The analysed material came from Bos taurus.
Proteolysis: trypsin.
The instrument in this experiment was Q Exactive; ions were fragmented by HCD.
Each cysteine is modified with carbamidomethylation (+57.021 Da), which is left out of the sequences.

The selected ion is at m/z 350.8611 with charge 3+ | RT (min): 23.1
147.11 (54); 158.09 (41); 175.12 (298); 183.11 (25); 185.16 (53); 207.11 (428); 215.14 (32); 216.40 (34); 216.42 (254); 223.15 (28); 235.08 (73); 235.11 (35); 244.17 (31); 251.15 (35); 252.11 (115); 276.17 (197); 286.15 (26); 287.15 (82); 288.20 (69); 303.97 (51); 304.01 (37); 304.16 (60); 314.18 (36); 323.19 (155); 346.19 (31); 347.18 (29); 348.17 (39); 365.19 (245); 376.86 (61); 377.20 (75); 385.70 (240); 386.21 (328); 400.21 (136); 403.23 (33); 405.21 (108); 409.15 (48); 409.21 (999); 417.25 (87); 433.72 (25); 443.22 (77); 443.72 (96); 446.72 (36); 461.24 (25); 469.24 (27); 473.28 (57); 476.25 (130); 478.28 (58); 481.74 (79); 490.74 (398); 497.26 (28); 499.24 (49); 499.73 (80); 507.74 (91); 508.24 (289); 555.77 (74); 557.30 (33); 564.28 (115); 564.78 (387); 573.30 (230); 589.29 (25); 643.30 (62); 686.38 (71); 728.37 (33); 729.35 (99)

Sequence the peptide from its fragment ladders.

The precursor at m/z 350.8611 with charge 3+ has a neutral mass of 1049.561 Da.

y ladder (C-terminus first), start = water + proton (19.018):
y1 175.12: +156.10 = R
y2 276.17: +101.05 = T
y3 405.21: +129.04 = E
y4 476.25: +71.04 = A
y5 573.30: +97.05 = P
y6 686.38: +113.08 = L/I
Mass difference, last y ion to MH+: 364.19 = a stretch that the mass alone does not identify

Here is the b series, read from the N-terminus and starting from a proton (1.007):
b(n) 365.19: +364.18 = a stretch that the mass alone does not identify
b(n) 478.28: +113.09 = L/I

Partial sequence: [gap 364.18]LPAETR. Each L may be isoleucine.

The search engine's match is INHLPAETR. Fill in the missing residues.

INH weighs 364.186, for the gap of 364.18.
Total: 1049.562 Da calculated, 1049.561 Da from the precursor.

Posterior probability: 0.99
Explained peaks: y_1 at 175.12, y_2 at 276.17, y_3 at 405.21, y_4 at 476.25, y_5 at 573.30, y_5^2+ at 287.15, y_6 at 686.38, y_8^2+ at 469.24, b_3 at 365.19, b_4 at 478.28, y_1-NH3 at 158.09, b_3-H2O at 347.18, b_3-NH3 at 348.17, b_4-NH3 at 461.24